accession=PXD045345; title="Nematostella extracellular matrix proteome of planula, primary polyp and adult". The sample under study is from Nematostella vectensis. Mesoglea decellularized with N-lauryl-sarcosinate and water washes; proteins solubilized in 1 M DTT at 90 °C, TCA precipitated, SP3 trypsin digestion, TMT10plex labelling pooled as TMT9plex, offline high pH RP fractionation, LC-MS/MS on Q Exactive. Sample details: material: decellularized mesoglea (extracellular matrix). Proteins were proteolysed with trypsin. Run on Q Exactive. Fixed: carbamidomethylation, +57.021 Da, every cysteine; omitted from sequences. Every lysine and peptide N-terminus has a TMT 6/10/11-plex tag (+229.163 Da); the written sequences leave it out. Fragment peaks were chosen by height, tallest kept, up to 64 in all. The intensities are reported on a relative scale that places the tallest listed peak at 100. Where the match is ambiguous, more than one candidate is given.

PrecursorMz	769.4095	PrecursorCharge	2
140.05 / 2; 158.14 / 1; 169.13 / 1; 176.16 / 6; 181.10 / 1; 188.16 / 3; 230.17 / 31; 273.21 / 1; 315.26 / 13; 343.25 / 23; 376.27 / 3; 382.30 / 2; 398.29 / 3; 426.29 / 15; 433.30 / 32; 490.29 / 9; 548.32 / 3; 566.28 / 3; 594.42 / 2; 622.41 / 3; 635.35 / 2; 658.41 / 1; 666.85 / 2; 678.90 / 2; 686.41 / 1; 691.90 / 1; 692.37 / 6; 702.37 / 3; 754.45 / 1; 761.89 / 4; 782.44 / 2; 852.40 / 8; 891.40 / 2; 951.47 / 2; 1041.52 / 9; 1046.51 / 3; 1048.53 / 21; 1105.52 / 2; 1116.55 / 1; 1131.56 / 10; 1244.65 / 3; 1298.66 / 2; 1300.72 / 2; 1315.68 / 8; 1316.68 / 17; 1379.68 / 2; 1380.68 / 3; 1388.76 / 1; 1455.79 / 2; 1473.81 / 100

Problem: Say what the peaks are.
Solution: 376.27 -> y1 +K | 433.30 -> y2 +G | 548.32 -> y3 +D | 635.35 -> y4 +S | 692.37 -> y5 +G | 852.40 -> y6 +C | 951.47 -> y7 +V | 1048.53 -> y8 +P | 343.25 -> b1 +L | 490.29 -> b2 +M(+15.99) | 686.41 -> b4 +PV | 1105.52 -> b8 | 1131.56 -> y9-CH4SO | 426.29 -> b2-CH4SO | 622.41 -> b4-CH4SO | 782.44 -> b5-CH4SO | 1041.52 -> b8-CH4SO | 315.26 -> a1 | 658.41 -> a4 | 230.17 -> tag ion

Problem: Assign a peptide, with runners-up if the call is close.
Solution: LM(+15.99)PVCGSDGK [99%]

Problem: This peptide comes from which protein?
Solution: Kazal-like domain-containing protein (NEMVEDRAFT_v1g652, A7S7C8), residues 9 to 18.

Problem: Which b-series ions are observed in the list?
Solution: b1, b2, b4 and b8.